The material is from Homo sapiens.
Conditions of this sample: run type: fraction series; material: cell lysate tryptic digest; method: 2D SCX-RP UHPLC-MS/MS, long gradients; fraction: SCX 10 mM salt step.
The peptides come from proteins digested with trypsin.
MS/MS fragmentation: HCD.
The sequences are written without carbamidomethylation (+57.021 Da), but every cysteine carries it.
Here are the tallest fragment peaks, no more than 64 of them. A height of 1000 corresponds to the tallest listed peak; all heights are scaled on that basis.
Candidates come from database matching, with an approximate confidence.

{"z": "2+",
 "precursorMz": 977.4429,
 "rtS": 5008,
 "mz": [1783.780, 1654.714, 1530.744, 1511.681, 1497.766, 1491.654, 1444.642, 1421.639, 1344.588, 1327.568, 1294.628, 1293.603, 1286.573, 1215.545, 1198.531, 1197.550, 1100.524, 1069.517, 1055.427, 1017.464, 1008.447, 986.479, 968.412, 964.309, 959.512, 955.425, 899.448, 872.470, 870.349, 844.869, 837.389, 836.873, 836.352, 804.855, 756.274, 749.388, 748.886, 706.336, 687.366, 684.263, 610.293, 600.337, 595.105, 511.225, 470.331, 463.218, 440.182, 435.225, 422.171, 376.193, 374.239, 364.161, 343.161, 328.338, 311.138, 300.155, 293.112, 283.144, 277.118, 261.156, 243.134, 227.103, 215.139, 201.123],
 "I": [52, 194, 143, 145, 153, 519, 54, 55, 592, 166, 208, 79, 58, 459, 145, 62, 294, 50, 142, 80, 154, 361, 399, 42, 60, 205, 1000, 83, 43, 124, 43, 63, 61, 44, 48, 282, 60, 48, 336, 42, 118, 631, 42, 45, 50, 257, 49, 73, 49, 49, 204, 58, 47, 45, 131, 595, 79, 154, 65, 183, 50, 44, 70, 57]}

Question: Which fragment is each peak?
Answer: [(261.16, "y2 +NK"), (374.24, "y3 +L"), (600.34, "y5 +PE"), (687.37, "y6 +S"), (899.45, "y8 +PD"), (986.48, "y9 +S"), (1100.52, "y10 +N"), (1215.55, "y11 +D"), (1344.59, "y12 +Q[Deamidated]"), (1491.65, "y13 +F"), (1654.71, "y14 +Y"), (1783.78, "y15 +E"), (300.16, "b3 +AVE"), (463.22, "b4 +Y"), (610.29, "b5 +F"), (968.41, "b8 +Q[Deamidated]DN"), (1055.43, "b9 +S"), (1197.55, "y11-H2O"), (1198.53, "y11-NH3"), (1327.57, "y12-NH3"), (836.35, "b7-H2O"), (435.23, "a4"), (215.14, "int. EL-CO"), (227.10, "int. PE"), (243.13, "int. EL"), (277.12, "int. FQ[Deamidated]"), (283.14, "int. YF-CO"), (293.11, "int. EY"), (311.14, "int. YF"), (422.17, "int. EYF-H2O"), (440.18, "int. EYF")]

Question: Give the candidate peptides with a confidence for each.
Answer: AVEYFQ[Deamidated]DNSPDSPELNK
Certainty: high, 99%
Runners-up: none

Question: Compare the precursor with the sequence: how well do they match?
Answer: Expected m/z 977.4393; deviation +3.7 ppm.

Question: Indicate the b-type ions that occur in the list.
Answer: b3, b4, b5, b8 and b9.